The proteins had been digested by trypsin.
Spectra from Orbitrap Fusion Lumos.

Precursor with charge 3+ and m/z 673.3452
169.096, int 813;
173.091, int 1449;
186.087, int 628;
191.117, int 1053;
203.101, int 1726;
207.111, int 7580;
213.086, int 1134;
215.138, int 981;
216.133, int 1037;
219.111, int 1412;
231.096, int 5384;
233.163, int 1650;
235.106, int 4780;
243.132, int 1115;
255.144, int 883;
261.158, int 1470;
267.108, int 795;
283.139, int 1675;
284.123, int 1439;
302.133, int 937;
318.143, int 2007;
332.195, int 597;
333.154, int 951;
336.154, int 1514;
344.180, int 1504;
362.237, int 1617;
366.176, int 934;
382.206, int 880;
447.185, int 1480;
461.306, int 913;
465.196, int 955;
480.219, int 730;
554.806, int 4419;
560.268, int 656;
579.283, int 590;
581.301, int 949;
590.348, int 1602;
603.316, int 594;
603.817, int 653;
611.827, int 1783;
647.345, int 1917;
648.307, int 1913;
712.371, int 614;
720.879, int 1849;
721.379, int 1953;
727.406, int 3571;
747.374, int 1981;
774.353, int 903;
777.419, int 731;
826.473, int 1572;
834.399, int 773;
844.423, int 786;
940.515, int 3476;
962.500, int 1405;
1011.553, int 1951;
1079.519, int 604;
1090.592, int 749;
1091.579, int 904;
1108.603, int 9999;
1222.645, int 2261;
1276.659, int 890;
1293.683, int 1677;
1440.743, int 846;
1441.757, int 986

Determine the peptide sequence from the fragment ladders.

The precursor at m/z 673.3452 with charge 3+ has a neutral mass of 2017.014 Da.

The y ions, taken from the C-terminus, build up from water plus a proton (19.018):
y? 362.237: +343.219 = a stretch of undetermined residues
y? 461.306: +99.069 = V
y? 590.348: +129.042 = E
y? 727.406: +137.058 = H
y? 826.473: +99.067 = V
y? 940.515: +114.042 = N
y? 1011.553: +71.038 = A
y? 1108.603: +97.050 = P
y? 1222.645: +114.042 = N
y? 1293.683: +71.038 = A
y? 1440.743: +147.060 = F
How far from the last y ion to MH+? 577.28 = a stretch of undetermined residues

Start at 1.007 (a proton) and follow the b series from the N-terminus:
b2 235.106: +234.099 = a gap, perhaps A + Y, or F + S, or H + P
b3 336.154: +101.048 = T
b4 465.196: +129.042 = E

Given the precursor mass, the b ion at 465.196 and the y ion at 1440.743 break bonds that are 113.09 apart: L/I

Sequence with mass gaps: {234.099}TELFANPANVHEV{343.219}. L is written for L/I.

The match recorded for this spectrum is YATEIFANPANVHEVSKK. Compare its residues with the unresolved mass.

234.099 = YA (calculated 234.100)
343.219 = SKK (calculated 343.222)
Peptide mass: 2017.027 Da (calculated).

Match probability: 99%
Labelled peaks: y3 at 362.24; y4 at 461.31; y5 at 590.35; y6 at 727.41; y7 at 826.47; y8 at 940.52; y9 at 1011.55; y10 at 1108.60; y10 2+ at 554.81; y11 at 1222.65; y11 2+ at 611.83; y12 at 1293.68; y12 2+ at 647.35; y13 at 1440.74; y13 2+ at 720.88; y14 2+ at 777.42; b2 at 235.11; b3 at 336.15; b4 at 465.20; y10-H2O at 1090.59; y10-NH3 at 1091.58; y11-NH3 2+ at 603.32; y12-NH3 at 1276.66; y13-NH3 2+ at 712.37; b3-H2O at 318.14; b4-H2O at 447.19; b5-H2O at 560.27; a2 at 207.11; internal-PA at 169.10; internal-AT at 173.09; internal-AN at 186.09; internal-FA-CO at 191.12; internal-TE-CO at 203.10; internal-TE-H2O at 213.09; internal-EI-CO at 215.14; internal-SK at 216.13; internal-FA at 219.11; internal-TE at 231.10; internal-IF-CO at 233.16; internal-EI at 243.13; internal-IF at 261.16; internal-HE at 267.11; internal-ANP at 283.14; internal-ATE-H2O at 284.12; internal-ATE at 302.13; internal-IFA at 332.20; internal-FAN at 333.15; internal-TEI at 344.18; internal-VHE at 366.18; internal-PANV at 382.21; internal-NVHE at 480.22; internal-PANVHE at 648.31; y11-NH3 2+ isotope at 603.82; y13 2+ isotope at 721.38; y13 isotope at 1441.76